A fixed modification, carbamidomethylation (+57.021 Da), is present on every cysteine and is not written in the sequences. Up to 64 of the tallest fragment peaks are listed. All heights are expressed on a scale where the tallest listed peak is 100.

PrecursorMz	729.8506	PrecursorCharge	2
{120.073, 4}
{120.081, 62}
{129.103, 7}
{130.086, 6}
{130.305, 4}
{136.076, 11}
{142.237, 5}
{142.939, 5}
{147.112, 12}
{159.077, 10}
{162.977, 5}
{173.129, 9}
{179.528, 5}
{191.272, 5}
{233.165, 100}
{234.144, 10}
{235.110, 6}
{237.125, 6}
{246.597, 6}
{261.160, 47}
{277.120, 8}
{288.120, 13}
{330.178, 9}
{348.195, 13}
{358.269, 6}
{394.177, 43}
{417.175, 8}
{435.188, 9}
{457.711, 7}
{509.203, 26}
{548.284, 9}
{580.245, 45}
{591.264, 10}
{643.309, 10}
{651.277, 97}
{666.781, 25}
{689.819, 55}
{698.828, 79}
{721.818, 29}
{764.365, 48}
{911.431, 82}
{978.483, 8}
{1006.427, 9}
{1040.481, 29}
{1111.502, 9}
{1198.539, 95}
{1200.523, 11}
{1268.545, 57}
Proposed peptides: {"LFSAEFIAADCSK": 0.99}
Theoretical neutral mass: 1457.6861 Da; Bond coverage: 11 of 12; Protein match: mRNA cap guanine-N(7) methyltransferase (LOC113493284, A0A7E5VFC8); Position in protein: 135-147; Neutral mass: 1457.687 Da; Stretches of unproven order: L1-F2
Labelled peaks:
{120.073, 4} = ?
{120.081, 62} = immonium F
{129.103, 7} = y1-18
{130.086, 6} = y1-17
{130.305, 4} = ?
{136.076, 11} = ?
{142.237, 5} = ?
{142.939, 5} = ?
{147.112, 12} = y1
{159.077, 10} = internal SA
{162.977, 5} = ?
{173.129, 9} = ?
{179.528, 5} = ?
{191.272, 5} = ?
{233.165, 100} = a2
{234.144, 10} = y2
{235.110, 6} = ?
{237.125, 6} = ?
{246.597, 6} = ?
{261.160, 47} = b2
{277.120, 8} = internal EF
{288.120, 13} = internal SAE
{330.178, 9} = b3-18
{348.195, 13} = b3
{358.269, 6} = ?
{394.177, 43} = y3
{417.175, 8} = ?
{435.188, 9} = internal FSAE
{457.711, 7} = ?
{509.203, 26} = y4
{548.284, 9} = ?
{580.245, 45} = y5
{591.264, 10} = y11-17^2
{643.309, 10} = ?
{651.277, 97} = y6
{666.781, 25} = ?
{689.819, 55} = ?
{698.828, 79} = ?
{721.818, 29} = ?
{764.365, 48} = y7
{911.431, 82} = y8
{978.483, 8} = ?
{1006.427, 9} = ?
{1040.481, 29} = y9
{1111.502, 9} = y10
{1198.539, 95} = y11
{1200.523, 11} = ?
{1268.545, 57} = ?

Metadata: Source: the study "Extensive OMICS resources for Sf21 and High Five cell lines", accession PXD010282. Species listed for the study: Spodoptera frugiperda and Trichoplusia ni. Recorded for this sample: strain: High Five; material: cells; extract: tryptic peptides, high pH reversed-phase prefractionated; method: MaxQuant Andromeda peak list, HCD FTMS. Digestion of the proteins employed trypsin. Fragments with a clear isotope pattern were recalculated as singly charged ions.